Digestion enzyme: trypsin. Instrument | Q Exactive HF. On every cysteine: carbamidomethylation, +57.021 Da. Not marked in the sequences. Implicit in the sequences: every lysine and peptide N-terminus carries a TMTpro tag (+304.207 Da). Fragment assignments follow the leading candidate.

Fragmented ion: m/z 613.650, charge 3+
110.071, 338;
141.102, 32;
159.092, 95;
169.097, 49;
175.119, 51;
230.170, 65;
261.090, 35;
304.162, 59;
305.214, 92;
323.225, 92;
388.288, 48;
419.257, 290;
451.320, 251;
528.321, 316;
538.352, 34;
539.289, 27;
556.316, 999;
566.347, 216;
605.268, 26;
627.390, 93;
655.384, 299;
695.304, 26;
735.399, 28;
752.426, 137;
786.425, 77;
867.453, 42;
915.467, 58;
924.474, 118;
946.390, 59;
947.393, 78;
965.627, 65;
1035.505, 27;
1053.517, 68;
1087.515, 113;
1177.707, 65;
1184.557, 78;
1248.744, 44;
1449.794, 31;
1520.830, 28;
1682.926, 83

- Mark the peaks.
  y1+ at 451.320 | y2+ at 566.347 | y3+ at 752.426 | y4+ at 867.453 | y5+ at 924.474 | y6+ at 1053.517 | y7+ at 1184.557 | b1+ at 419.257 | b2+ at 556.316 | b3+ at 655.384 | b4+ at 786.425 | b5+ at 915.467 | b7+ at 1087.515 | y3-NH3+ at 735.399 | y6-H2O+ at 1035.505 | b2-NH3+ at 539.289 | a2+ at 528.321 | a3+ at 627.390 | internal ME at 261.090 | imm H at 110.071 | imm W at 159.092 | intact tag at 305.214

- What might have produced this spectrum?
  1. NHVMEGDWDK	0.99

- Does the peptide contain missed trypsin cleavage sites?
  It has none.

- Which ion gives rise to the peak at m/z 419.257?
  The peak at m/z 419.257 is b1+: the first residue (N), charge 1+.